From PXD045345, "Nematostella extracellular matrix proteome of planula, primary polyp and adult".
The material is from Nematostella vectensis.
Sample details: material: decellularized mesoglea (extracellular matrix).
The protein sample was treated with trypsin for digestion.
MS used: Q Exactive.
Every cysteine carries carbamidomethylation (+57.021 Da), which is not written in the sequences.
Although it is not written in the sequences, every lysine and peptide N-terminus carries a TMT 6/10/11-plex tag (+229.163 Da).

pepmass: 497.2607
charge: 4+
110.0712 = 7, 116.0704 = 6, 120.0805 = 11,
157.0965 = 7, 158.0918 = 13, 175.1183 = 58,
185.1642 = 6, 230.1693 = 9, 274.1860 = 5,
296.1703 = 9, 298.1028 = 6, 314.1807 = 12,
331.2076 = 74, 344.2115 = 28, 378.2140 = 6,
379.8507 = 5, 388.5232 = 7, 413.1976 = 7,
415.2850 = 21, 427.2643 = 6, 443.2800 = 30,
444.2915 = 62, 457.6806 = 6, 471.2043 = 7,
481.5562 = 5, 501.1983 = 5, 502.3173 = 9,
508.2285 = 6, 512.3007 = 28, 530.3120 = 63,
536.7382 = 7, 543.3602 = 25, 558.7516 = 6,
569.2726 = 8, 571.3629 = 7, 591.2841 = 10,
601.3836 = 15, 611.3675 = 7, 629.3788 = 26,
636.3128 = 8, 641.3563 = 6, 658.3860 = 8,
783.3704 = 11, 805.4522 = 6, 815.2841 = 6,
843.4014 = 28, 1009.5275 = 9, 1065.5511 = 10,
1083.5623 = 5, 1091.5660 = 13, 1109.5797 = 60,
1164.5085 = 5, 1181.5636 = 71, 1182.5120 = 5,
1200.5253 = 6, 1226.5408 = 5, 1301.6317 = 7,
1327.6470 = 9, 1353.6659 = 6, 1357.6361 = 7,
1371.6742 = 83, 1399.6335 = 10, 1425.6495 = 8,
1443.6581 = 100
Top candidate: GGVSVIQTGDFDVIGVR plus a calcium ion in place of two protons (+37.947 Da), site not determined
Est. probability: 90%
Species: Nematostella vectensis
Fragment annotation: 120.0805 immonium F; 157.0965 internal GV; 158.0918 y1-NH3; 175.1183 y1; 230.1693 intact tag; 274.1860 y2; 314.1807 y3-NH3; 331.2076 y3; 344.2115 b2; 415.2850 a3; 427.2643 y4-NH3; 443.2800 b3; 444.2915 y4; 471.2043 y8-NH3^2+; 502.3173 a4; 508.2285 y9^2+; 512.3007 b4-H2O; 530.3120 b4; 543.3602 y5; 558.7516 y10^2+; 601.3836 a5; 611.3675 b5-H2O; 629.3788 b5; 641.3563 y6-NH3; 658.3860 y6; 805.4522 y7; 1181.5636 b10; 1226.5408 y11-H2O; 1357.6361 y12; 1425.6495 b12-H2O; 1443.6581 b12